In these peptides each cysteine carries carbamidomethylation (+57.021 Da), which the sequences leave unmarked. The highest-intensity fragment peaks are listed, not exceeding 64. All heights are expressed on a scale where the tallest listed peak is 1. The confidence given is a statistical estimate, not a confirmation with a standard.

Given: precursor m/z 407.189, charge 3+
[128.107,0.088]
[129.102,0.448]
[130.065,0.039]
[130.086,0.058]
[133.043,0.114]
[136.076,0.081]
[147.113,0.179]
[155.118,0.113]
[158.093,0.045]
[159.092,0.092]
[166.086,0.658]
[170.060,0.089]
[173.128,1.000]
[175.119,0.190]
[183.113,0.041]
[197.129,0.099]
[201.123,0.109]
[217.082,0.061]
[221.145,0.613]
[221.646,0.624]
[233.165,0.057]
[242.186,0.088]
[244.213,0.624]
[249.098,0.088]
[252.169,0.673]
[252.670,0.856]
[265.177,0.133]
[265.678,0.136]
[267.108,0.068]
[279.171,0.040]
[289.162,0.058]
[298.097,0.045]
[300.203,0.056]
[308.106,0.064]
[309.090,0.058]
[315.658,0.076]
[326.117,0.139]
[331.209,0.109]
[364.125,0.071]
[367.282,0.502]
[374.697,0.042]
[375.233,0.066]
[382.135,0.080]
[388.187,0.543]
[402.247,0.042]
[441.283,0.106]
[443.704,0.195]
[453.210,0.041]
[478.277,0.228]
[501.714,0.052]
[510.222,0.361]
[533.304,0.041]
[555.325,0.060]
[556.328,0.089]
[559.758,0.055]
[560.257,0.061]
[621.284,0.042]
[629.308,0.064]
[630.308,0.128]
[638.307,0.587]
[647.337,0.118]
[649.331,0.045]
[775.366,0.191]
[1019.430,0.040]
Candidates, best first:
#1 TVDEHCFGVR	confident, 99%
Modifications: only the fixed ones
Molecular formula: C51H78N16O17S
Theoretical neutral mass: 1218.5452 Da
Intensity explained: 34%
Cleavages seen: 7 of 9
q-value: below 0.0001
Protein match: VPS9 domain-containing protein (EHI_163600, C4M3U1)
Protein positions: 502-511
Organism: Entamoeba histolytica
Order not shown by the fragments: D3-E4, G8-V9
Labelled peaks:
m/z 175.119: y1
m/z 331.209: y3
m/z 478.277: y4
m/z 638.307: y5
m/z 775.366: y6
m/z 388.187: y6^2+
m/z 1019.430: y8
m/z 510.222: y8^2+
m/z 559.758: y9^2+
m/z 201.123: b2
m/z 158.093: y1-NH3
m/z 621.284: y5-NH3
m/z 443.704: y7-H2O^2+
m/z 183.113: b2-H2O
m/z 173.128: a2
m/z 364.125: internal DEH-H2O
m/z 382.135: internal DEH
m/z 133.043: C(cam) immonium
m/z 560.257: y9^2+ 13C

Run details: Organism of origin: Entamoeba histolytica HM-1:IMSS. Sample details: strain: HM-1:IMSS; material: trophozoites; genotype: empty vector (pEhEx-HA mock); treatment: DSP crosslinking; medium: BIS medium; extract: anti-HA co-immunoprecipitation eluate. For digestion, trypsin was used. Source instrument: Orbitrap Fusion Lumos.